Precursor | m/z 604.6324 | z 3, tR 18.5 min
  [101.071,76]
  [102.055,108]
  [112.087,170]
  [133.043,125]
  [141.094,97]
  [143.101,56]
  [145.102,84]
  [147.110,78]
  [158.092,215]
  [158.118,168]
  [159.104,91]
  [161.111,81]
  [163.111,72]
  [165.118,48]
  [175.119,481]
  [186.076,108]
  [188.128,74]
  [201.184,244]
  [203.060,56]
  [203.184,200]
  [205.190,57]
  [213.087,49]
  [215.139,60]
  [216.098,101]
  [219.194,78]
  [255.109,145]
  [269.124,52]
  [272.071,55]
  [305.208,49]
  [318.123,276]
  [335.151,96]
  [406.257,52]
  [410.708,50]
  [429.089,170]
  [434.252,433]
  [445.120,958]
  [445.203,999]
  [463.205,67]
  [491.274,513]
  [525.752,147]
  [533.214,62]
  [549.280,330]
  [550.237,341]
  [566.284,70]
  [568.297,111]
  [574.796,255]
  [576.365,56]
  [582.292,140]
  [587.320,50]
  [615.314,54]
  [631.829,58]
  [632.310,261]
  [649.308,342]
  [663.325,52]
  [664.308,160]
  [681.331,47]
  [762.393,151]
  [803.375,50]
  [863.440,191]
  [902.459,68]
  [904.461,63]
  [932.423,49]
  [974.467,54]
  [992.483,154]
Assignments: 175.119 (y1) | 335.151 (y2) | 463.205 (y3) | 550.237 (y4) | 649.308 (y5) | 762.393 (y6) | 863.440 (y7) | 992.483 (y8) | 574.796 (y9++) | 632.310 (y10++) | 434.252 (b1) | 549.280 (b2) | 664.308 (b3) | 410.708 (b4++) | 525.752 (b6++) | 582.292 (b7++) | 631.829 (b8++) | 158.092 (y1-NH3) | 318.123 (y2-NH3) | 445.203 (y3-H2O) | 533.214 (y4-NH3) | 974.467 (y8-H2O) | 566.284 (y9-NH3++) | 803.375 (b4-NH3) | 932.423 (b5-NH3) | 406.257 (a1) | 215.139 (internal-TL) | 216.098 (internal-SQ) | 101.071 (imm Q) | 102.055 (imm E) | 112.087 (imm R-NH3) | 133.043 (imm C(cam)) | 305.208 (tag ion)
Proposed sequence: [+304.2054]-EDDRETLVSQC[+57.0215]R
Assignment confidence: 99%
Other possibilities: none in contention
Chemical formula: C65[13C]7H122N23[15N]O28S; Calculated monoisotopic mass: 1810.8786 Da; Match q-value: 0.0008; Order not fixed by the main ion series: none

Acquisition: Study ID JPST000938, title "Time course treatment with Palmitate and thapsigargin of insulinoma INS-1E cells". Species of origin: Rattus rattus. Sample details: material: INS-1E insulinoma cells; strain: INS-1E. Proteolysis was carried out with trypsin. Tandem mass spectra were obtained on LTQ Orbitrap Velos by means of HCD fragmentation.